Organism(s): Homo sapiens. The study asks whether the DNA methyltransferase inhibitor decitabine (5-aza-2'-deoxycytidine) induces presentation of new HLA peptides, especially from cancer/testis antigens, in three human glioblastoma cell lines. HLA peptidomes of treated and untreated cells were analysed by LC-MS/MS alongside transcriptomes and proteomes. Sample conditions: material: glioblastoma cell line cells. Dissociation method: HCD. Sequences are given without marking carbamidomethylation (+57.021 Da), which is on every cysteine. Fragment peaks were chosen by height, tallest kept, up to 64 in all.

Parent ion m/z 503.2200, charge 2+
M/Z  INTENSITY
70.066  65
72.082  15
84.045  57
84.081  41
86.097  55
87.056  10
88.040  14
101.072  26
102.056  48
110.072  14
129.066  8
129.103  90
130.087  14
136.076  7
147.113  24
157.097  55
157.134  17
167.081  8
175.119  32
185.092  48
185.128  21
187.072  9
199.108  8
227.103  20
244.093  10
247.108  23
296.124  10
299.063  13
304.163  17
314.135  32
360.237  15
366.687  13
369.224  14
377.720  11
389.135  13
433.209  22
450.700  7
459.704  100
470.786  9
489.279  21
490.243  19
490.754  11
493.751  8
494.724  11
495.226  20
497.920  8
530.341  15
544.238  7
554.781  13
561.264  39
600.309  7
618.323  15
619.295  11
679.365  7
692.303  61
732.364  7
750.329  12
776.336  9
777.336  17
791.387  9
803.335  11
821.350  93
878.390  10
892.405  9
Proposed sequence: SPEMQEER, very high, 99%
Precursor mass error: +2.1 ppm
Bond coverage: 7 of 7
Taxon: Homo sapiens
Observed mass: 1004.425 Da
Order not fixed by the main ion series: none
Fragment ions:
| m/z | ion |
|---|---|
| 70.066 | imm(P) |
| 84.045 | imm(E-H2O) |
| 101.072 | imm(Q) |
| 102.056 | imm(E) |
| 157.097 | a2 |
| 167.081 | b2-H2O |
| 175.119 | y1 |
| 185.092 | b2 |
| 199.108 | int. PE-CO |
| 227.103 | int. PE |
| 296.124 | b3-H2O |
| 304.163 | y2 |
| 314.135 | b3 |
| 433.209 | y3 |
| 450.700 | y7-H2O^2 |
| 459.704 | y7^2 |
| 544.238 | y4-NH3 |
| 561.264 | y4 |
| 692.303 | y5 |
| 803.335 | y6-H2O |
| 821.350 | y6 |